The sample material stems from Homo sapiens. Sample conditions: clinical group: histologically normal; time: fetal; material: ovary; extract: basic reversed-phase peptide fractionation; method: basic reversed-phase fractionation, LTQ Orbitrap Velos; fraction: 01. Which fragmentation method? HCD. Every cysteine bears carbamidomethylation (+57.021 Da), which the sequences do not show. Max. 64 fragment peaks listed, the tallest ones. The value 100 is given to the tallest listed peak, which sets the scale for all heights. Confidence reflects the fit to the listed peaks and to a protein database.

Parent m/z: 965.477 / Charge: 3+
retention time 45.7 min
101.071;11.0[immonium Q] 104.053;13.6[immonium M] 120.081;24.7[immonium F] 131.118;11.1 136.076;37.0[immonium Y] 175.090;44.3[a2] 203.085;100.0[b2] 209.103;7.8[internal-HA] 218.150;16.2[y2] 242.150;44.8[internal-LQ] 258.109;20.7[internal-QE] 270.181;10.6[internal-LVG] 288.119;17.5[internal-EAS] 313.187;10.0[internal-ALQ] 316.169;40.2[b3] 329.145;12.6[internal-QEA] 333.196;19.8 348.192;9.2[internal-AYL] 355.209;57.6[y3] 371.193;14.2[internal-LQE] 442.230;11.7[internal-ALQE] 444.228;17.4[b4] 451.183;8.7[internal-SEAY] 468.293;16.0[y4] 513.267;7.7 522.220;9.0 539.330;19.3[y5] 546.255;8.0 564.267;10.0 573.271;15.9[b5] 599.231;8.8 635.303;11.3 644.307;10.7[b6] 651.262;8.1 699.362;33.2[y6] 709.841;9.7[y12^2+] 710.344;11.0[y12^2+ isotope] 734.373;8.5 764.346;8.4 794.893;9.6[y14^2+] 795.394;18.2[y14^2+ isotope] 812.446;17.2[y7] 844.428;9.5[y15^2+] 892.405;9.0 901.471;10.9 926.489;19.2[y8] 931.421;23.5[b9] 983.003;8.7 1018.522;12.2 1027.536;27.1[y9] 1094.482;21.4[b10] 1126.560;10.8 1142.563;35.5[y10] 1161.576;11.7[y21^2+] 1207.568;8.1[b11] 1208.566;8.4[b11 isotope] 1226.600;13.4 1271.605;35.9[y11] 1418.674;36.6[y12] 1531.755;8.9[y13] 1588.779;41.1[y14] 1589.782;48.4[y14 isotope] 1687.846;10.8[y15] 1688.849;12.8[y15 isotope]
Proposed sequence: MALQEASEAYLVGLFEDTNLCAIHAK 99%
Molecular formula: C127H200N32O41S2
Bonds covered: 21 of 25
Protein's organism: Homo sapiens
Precursor neutral mass: 2893.409 Da
Order not fixed by the main ion series: M1-A2, S7-A9, A25-K26